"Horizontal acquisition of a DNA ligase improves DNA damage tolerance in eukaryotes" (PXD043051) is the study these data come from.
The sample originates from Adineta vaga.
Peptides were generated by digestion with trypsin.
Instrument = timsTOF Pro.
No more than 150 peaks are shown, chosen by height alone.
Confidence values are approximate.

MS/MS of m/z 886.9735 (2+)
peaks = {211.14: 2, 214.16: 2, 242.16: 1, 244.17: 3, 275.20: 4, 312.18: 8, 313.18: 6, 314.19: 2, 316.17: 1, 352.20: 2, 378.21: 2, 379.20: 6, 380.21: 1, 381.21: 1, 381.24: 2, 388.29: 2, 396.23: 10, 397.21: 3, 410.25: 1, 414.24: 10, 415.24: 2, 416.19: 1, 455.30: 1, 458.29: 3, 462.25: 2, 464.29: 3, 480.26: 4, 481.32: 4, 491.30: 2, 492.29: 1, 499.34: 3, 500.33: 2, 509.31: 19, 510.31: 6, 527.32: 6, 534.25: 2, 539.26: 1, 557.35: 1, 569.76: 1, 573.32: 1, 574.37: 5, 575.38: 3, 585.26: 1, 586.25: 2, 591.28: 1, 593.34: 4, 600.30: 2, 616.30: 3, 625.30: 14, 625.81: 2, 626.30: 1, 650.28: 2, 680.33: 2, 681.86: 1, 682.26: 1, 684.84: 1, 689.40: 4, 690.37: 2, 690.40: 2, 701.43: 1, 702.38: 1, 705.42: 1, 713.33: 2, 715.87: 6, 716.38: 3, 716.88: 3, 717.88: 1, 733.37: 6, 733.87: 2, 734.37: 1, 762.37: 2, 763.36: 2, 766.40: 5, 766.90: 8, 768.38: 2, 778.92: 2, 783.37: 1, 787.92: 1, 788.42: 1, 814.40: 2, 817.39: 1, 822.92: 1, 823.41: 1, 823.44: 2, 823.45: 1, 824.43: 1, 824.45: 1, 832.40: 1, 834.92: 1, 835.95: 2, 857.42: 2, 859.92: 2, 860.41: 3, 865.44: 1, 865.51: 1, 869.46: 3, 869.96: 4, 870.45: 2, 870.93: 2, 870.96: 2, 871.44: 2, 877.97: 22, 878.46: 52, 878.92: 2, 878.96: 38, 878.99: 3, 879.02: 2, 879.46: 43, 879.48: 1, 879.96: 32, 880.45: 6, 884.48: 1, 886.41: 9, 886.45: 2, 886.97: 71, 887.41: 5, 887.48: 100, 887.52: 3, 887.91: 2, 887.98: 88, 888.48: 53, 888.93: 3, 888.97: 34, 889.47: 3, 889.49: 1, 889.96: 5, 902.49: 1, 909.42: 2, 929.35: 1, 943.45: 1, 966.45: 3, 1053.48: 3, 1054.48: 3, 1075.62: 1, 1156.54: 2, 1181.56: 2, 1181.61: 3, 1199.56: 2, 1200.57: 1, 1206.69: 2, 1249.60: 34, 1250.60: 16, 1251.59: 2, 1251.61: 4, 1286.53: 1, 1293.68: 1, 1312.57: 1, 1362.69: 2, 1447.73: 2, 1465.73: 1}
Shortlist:
  QLTHLNTFEDWLKK (prob. 0.99)
PTMs: none; Calculated monoisotopic mass: 1771.9257 Da; Mass error: +3.8 ppm; Explained intensity: 59%; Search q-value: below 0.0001; Observed mass: 1771.932 Da; Stretches of unproven order: Q1-L2, N6-E9
Matched peaks: 214.16 [a2] | 275.20 [y2] | 388.29 [y3] | 462.25 [b4-H2O] | 480.26 [b4] | 534.25 [b9-NH3^2+] | 557.35 [y4-NH3] | 574.37 [y4] | 591.28 [b10-H2O^2+] | 593.34 [b5] | 600.30 [b10^2+] | 689.40 [y5] | 690.37 [b6-NH3] | 690.40 [y5 M+1] | 715.87 [y11^2+] | 716.38 [y11^2+ M+1] | 716.88 [y11^2+ M+2] | 766.40 [y12^2+] | 766.90 [y12^2+ M+1] | 877.97 [precursor-H2O^2+] | 878.46 [precursor-NH3^2+] | 878.96 [precursor-NH3^2+ M+1] | 879.46 [precursor-NH3^2+ M+2] | 879.96 [precursor-NH3^2+ M+3] | 886.97 [precursor^2+] | 887.48 [precursor^2+ M+1] | 887.98 [precursor^2+ M+2] | 888.48 [precursor^2+ M+3] | 1181.56 [b10-H2O] | 1199.56 [b10] | 1200.57 [b10 M+1] | 1293.68 [y10]